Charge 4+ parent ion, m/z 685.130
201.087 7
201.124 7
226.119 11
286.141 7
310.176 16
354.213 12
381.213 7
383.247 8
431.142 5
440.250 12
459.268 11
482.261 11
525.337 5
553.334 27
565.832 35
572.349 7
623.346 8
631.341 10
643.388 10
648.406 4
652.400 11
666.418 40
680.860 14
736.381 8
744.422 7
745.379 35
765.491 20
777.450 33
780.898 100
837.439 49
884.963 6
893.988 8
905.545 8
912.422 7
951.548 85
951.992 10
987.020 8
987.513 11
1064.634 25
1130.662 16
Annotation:
m/z 201.087: AE internal
m/z 201.124: VT internal
m/z 226.119: PQ internal
m/z 286.141: VAD internal
m/z 310.176: y2
m/z 354.213: PQK internal
m/z 381.213: y3
m/z 431.142: AEDD internal
m/z 440.250: b5
m/z 482.261: y4
m/z 525.337: a6
m/z 553.334: b6
m/z 565.832: y10 2+
m/z 623.346: y11 2+
m/z 631.341: PVVTAY internal
m/z 648.406: b7-H2O
m/z 666.418: b7
m/z 680.860: y12 2+
m/z 736.381: y13-H2O 2+
m/z 745.379: y13 2+
m/z 765.491: b8
m/z 777.450: y7
m/z 780.898: y14 2+
m/z 837.439: y15 2+
m/z 893.988: y16 2+
m/z 905.545: y8
m/z 951.548: b10
m/z 987.020: y18 2+
m/z 987.513: y18 2+ isotope
m/z 1064.634: b11
m/z 1130.662: y10
Leading candidate: LPGTALLVADLLAEDDPQKPVVTAYK (98%)
Modified residues: none
Chemical formula: C125H205N29O39
Cleavages seen: 16 of 25
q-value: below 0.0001
Protein: Amino acid/amide ABC transporter substrate-binding protein, HAAT family (Pden_4797, A1BBG4)
Location: 270-295
Protein's organism: Paracoccus denitrificans
Precursor neutral mass: 2736.491 Da
Stretches of unproven order: L1-A5, A9-D10, P17-Q18, P20-V22, Y25-K26

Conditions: organism=Paracoccus denitrificans SD1. Sample details: material: cells. Enzyme: trypsin. MS2 spectra: HCD, acquired on Orbitrap Exploris 480.